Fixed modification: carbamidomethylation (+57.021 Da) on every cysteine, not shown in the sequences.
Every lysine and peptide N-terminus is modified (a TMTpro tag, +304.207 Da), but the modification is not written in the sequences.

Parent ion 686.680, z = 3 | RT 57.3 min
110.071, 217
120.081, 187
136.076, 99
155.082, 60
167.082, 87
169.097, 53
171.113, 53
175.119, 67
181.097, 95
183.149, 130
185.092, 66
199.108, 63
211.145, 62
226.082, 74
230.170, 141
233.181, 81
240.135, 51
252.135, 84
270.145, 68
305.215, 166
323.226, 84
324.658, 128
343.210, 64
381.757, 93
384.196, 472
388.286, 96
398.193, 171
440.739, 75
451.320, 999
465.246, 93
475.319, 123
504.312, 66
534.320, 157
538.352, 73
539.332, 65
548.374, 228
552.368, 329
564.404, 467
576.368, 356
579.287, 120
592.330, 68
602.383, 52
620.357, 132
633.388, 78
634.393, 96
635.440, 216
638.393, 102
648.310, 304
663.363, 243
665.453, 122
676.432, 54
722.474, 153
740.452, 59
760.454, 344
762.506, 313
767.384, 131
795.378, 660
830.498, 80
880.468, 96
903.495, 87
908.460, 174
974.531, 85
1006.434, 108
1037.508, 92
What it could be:
  CNS[Phospho]FIENSSALK: 0.99
PTMs: phosphorylation on S3; Calculated monoisotopic mass: 2057.0150 Da; Matched intensity: 37%; Backbone bonds with an ion: 7 of 11; Protein match: Rho family-interacting cell polarization regulator 2 (RIPOR2, Q9Y4F9); Location: 35-46; Organism: Homo sapiens; Observed mass: 2057.018 Da; Order taken from the database: S3-I5, E6-S8
Matched peaks:
* 120.081 = imm F
* 305.215 = intact tag
* 451.320 = y1
* 465.246 = b1
* 564.404 = y2
* 579.287 = b2
* 635.440 = y3
* 648.310 = b3-98
* 722.474 = y4
* 795.378 = b4-98
* 908.460 = b5-98
* 1006.434 = b5
* 1037.508 = b6-98

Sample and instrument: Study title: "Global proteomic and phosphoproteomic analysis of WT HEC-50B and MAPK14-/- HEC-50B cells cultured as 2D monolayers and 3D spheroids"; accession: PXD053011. Sample from Homo sapiens. Sample details: strain: HEC-50B; material: cells; time: 12 days culture; extract: phosphopeptides (Fe-NTA enrichment); mixed conditions: wild type and MAPK14 knockout, 2D monolayer and 3D spheroid; fraction: 3. For digestion, trypsin was used. Instrument: Orbitrap Exploris 480 (fragmentation by HCD).